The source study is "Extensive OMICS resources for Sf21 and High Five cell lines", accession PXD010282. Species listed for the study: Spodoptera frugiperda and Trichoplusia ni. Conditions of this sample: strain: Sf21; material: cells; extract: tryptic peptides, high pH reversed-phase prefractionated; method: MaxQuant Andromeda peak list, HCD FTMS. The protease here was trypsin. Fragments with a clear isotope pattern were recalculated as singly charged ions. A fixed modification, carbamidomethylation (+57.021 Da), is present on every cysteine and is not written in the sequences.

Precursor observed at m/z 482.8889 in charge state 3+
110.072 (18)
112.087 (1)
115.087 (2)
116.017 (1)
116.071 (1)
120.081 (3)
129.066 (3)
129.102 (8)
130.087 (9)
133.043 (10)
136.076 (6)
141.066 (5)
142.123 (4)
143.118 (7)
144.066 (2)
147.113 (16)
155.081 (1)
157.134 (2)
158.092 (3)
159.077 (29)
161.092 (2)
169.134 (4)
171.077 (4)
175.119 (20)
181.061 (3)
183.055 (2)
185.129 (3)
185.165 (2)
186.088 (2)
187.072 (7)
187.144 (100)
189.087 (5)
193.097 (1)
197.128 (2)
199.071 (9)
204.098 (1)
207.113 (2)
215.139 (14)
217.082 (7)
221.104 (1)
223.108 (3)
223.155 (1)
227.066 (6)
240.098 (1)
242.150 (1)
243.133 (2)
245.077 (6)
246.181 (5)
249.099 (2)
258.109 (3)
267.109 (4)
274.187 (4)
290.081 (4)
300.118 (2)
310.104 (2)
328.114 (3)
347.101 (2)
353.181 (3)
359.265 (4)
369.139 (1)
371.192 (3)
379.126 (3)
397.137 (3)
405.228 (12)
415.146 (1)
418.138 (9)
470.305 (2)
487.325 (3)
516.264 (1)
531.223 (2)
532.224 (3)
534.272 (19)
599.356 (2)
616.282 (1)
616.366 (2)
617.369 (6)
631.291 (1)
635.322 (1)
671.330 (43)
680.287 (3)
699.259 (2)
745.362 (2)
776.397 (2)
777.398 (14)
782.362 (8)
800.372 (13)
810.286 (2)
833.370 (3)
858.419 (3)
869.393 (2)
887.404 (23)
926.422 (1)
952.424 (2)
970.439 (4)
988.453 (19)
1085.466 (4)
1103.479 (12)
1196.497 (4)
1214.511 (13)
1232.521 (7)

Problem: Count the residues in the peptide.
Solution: Number of residues: 12.

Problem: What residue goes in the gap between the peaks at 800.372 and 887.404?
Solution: Gap: 87.032 | Match: serine (S) | Residue mass: 87.032

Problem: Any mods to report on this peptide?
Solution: None.

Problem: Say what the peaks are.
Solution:
175.119,y1
274.187,y2
405.228,y3
534.272,y4
671.330,y5
800.372,y6
887.404,y7
988.453,y8
1103.479,y9
1232.521,y10
215.139,b2
158.092,y1-NH3
516.264,y4-H2O
782.362,y6-H2O
869.393,y7-H2O
970.439,y8-H2O
1085.466,y9-H2O
1214.511,y10-H2O
197.128,b2-H2O
187.144,a2
161.092,int(TS-CO)
171.077,int(TS-H2O)
189.087,int(TS)
199.071,int(DT-H2O)
217.082,int(DT)
227.066,int(ED-H2O)
243.133,int(LE)
245.077,int(ED)
249.099,int(EH-H2O)
267.109,int(EH)
110.072,Imm-H
112.087,Imm-R-NH3

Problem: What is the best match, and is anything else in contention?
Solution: TLEDTSEHEMVR
Confidence in the match: 99%
Next best: none in contention

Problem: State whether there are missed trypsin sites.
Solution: It has none.

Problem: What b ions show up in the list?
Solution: b2.

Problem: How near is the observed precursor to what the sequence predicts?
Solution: theoretical_mz=482.8892; error=-0.5 ppm.